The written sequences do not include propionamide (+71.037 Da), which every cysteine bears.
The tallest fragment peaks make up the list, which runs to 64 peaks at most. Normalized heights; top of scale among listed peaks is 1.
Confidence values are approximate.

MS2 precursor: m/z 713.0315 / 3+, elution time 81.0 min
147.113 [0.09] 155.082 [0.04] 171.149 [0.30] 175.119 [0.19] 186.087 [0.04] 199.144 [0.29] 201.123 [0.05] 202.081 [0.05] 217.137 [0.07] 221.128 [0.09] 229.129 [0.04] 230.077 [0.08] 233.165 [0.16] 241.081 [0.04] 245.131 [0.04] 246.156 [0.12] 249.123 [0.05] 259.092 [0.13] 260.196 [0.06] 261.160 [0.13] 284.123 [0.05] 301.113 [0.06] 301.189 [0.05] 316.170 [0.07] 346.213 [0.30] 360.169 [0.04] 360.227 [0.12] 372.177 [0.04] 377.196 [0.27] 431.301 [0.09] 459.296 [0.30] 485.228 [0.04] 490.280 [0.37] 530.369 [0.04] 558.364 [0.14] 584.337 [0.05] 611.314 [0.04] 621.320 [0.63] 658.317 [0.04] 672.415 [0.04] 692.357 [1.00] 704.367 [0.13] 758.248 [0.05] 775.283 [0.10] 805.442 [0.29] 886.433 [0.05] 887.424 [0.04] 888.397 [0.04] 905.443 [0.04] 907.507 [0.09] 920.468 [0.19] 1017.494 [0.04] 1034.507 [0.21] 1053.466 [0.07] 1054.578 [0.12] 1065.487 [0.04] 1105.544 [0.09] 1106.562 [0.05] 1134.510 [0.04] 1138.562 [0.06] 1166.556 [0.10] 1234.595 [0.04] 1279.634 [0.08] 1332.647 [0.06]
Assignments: 175.119 -> y1, 246.156 -> y2, 377.196 -> y3, 490.280 -> y4, 621.320 -> y5, 692.357 -> y6, 805.442 -> y7, 920.468 -> y8, 1034.507 -> y9, 1105.544 -> y10, 1234.595 -> y11, 199.144 -> b2, 346.213 -> b3, 459.296 -> b4, 558.364 -> b5, 1332.647 -> b13, 229.129 -> y2-17, 360.169 -> y3-17, 1017.494 -> y9-17, 171.149 -> a2, 431.301 -> a4, 530.369 -> a5, 186.087 -> int AN, 202.081 -> int NS, 217.137 -> int ML-28, 230.077 -> int ND, 233.165 -> int FL-28, 245.131 -> int ML, 261.160 -> int FL, 301.113 -> int AND, 316.170 -> int LAM, 360.227 -> int VFL
Shortlist:
1) VVFLVNSGSEANDLAMLMAR, almost certain
Modifications: none; Chemical formula: C92H153N25O29S2; Monoisotopic mass: 2136.0707 Da; Precursor error: +0.9 ppm; Explained intensity: 75%; Bonds covered: 15 of 19; Source protein: Alanine--glyoxylate aminotransferase 2, mitochondrial (AGXT2, Q17QF0); Residues: 163-182; Protein's organism: Bos taurus; Observed mass: 2136.073 Da; Order not shown by the fragments: N6-S9

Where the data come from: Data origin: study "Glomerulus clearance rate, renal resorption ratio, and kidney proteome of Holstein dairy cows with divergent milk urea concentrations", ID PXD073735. The analysed material came from Bos taurus. Sample details: strain: German Holstein; material: kidney cortex and medulla; medium: total mixed ration, 15% crude protein. The peptides result from digestion with trypsin. Note that the instrument was Q Exactive HF.